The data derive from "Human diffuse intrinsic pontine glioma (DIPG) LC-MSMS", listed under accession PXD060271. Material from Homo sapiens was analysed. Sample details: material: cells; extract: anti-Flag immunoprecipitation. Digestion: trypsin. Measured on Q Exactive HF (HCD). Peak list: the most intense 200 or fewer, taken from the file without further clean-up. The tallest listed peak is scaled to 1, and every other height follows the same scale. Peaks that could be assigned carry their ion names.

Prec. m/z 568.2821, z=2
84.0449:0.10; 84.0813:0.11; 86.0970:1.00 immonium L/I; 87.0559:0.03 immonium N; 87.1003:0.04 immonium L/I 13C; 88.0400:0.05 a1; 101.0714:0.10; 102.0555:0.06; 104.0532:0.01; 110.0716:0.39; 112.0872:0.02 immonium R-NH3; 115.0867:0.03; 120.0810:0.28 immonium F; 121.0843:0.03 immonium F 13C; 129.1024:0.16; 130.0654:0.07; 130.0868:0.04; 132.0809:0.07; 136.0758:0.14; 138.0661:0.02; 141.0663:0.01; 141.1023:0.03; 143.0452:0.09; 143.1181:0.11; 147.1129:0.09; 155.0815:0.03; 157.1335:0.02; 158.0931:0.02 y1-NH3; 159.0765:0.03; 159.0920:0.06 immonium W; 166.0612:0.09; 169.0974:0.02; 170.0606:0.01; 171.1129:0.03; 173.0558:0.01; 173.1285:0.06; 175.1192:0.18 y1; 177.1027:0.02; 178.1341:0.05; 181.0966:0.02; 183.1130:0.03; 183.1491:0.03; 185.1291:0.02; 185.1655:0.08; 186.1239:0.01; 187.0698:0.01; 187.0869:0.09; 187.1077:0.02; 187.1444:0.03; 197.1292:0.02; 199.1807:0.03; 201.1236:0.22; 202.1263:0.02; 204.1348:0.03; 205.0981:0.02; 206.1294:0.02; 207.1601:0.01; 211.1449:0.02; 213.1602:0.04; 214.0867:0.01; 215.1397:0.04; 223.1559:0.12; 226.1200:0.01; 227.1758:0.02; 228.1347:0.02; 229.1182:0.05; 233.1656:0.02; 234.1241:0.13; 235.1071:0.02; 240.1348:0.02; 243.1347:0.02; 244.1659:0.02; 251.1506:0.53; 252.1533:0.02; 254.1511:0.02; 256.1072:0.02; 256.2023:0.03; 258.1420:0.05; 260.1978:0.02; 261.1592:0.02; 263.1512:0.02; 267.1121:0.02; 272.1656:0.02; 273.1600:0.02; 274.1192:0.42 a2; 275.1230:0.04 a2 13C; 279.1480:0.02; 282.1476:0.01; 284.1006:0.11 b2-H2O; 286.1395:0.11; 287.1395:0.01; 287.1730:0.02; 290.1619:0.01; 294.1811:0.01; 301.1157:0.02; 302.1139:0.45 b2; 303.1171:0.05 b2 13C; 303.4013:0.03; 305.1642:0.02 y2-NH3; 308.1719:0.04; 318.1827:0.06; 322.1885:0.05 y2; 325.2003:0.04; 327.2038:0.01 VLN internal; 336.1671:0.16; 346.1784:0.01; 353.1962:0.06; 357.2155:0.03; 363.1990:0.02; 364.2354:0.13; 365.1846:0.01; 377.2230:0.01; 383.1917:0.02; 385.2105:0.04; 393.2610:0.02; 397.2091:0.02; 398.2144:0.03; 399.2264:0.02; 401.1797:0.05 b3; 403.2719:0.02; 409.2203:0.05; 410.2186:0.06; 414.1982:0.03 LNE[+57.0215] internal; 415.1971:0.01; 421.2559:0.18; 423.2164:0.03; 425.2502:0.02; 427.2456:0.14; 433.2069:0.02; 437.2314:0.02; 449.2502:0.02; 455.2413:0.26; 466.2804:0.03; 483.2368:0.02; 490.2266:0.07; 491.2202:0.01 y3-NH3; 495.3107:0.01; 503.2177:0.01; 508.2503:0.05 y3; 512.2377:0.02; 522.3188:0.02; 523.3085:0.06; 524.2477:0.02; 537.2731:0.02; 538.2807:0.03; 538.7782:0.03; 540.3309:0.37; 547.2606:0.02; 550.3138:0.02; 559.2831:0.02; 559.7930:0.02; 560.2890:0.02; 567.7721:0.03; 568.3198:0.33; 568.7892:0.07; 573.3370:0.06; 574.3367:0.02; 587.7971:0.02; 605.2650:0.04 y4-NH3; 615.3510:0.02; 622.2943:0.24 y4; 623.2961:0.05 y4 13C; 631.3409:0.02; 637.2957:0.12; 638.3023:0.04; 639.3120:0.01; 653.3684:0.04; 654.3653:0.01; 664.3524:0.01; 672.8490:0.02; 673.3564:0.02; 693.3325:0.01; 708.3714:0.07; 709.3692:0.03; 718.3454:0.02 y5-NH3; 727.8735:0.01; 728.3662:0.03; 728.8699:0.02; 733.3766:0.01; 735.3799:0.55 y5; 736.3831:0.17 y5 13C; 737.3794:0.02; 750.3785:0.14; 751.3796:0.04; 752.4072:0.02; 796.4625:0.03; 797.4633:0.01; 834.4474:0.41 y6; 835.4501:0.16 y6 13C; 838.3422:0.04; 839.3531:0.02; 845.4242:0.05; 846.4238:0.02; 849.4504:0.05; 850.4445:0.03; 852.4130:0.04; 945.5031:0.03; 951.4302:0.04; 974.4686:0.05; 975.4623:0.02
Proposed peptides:
#1 DWVLNE[+57.0215]FR (prob. 90%)
Mods: carbamidomethylation on E6
Chemical formula: C52H74N14O15
Bonds covered: 6 of 7
Protein: Probable ATP-dependent RNA helicase DDX17 (DDX17, Q92841)
Protein positions: 458-465
Species: Homo sapiens
Order taken from the database: D1-W2